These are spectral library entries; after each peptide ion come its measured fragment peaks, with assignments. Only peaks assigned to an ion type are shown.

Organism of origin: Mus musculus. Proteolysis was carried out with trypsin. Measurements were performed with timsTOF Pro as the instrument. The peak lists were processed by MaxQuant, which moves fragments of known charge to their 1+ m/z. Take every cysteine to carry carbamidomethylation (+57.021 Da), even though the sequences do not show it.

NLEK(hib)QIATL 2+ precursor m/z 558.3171
215.141 6 y2-H2O
228.135 15 b2
233.149 10 y2
357.179 9 b3
406.734 9 b6^2+
417.270 16 y4
442.248 12 b7^2+
571.306 15 b4
699.366 22 b5
784.456 17 a6
812.451 100 b6
866.471 8 b7-NH3
870.501 7 y7-H2O
883.483 68 b7
984.539 50 b8
How sure: 90%